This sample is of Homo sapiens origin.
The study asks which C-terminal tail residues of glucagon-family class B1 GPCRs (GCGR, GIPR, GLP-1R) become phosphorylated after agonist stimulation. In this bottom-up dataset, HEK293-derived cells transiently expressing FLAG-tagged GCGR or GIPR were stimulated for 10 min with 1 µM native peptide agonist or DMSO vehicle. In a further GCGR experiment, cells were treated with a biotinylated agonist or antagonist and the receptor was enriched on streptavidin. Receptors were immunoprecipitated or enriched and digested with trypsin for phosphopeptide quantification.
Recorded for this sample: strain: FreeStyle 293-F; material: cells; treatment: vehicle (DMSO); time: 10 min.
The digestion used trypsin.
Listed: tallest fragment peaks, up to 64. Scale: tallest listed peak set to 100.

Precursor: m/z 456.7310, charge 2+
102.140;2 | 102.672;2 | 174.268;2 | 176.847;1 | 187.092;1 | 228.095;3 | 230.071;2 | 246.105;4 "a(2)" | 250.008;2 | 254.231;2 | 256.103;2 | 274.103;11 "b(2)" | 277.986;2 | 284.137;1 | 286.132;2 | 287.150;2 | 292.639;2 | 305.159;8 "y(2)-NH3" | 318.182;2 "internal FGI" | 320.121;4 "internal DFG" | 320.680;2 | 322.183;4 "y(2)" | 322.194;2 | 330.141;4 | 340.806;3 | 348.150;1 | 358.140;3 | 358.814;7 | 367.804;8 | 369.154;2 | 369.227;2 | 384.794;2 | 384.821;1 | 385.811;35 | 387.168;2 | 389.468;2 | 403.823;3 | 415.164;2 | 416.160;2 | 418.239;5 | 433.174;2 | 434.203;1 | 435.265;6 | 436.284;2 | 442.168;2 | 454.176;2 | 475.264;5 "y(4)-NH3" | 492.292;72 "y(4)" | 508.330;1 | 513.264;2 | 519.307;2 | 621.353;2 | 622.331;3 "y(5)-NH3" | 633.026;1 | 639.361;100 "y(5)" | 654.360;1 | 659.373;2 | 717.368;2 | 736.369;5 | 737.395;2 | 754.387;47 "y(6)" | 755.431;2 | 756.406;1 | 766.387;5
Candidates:
* [+57.0215]-TDFGIFR (85%)
* anything else (15%)
Molecular formula: C42H61N11O12
Theoretical neutral mass: 911.4501 Da
Error: -2.9 ppm
Share of listed intensity explained: 62%
Bonds covered: 4 of 6
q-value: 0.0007
Protein: Methylcrotonoyl-CoA carboxylase beta chain, mitochondrial (MCCC2, Q9HCC0)
Location: 556-562
Species: Homo sapiens
Observed mass: 911.447 Da
Stretches of unproven order: G4-I5, F6-R7